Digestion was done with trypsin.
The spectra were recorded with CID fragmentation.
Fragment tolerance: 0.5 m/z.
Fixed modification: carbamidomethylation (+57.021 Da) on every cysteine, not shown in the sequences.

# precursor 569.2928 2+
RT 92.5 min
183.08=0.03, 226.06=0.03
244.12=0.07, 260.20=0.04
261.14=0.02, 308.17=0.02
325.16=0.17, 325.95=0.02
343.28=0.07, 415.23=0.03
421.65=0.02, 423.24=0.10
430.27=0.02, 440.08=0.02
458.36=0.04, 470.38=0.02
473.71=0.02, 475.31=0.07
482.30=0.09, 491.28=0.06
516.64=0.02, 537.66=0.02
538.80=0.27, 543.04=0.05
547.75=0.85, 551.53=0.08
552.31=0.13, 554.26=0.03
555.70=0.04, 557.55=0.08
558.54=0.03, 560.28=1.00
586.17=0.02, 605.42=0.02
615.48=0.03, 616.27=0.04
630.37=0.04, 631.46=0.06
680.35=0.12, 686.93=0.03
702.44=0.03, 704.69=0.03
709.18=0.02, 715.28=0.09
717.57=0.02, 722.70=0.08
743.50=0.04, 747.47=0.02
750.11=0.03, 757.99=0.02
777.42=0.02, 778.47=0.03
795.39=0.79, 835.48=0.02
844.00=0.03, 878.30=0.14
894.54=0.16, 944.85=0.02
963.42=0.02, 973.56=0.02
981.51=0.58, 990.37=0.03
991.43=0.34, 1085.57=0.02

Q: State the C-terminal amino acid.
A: Lysine [K].

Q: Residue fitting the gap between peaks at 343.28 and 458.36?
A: It works out to 115.08, which fits aspartate (D) (residue mass 115.03).

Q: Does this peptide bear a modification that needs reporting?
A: Reportable modification: yes; carbamylation on the N-terminus.

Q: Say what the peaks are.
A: {"226.06": "b2-H2O+", "244.12": "b2+", "260.20": "y2+", "325.16": "b3-H2O+", "343.28": "b3+", "423.24": "y3+", "430.27": "a4+", "458.36": "b4+", "482.30": "y8-H2O++", "491.28": "y8++", "552.31": "y4+", "560.28": "precursor-H2O++", "680.35": "y5+", "715.28": "b6+", "777.42": "y6-H2O+", "795.39": "y6+", "878.30": "b7+", "894.54": "y7+", "973.56": "b8-H2O+", "981.51": "y8+", "991.43": "b8+"}

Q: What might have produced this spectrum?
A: [Carbamyl]-LSVDQEYLK - 0.85

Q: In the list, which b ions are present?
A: b2, b3, b4, b6, b7 and b8.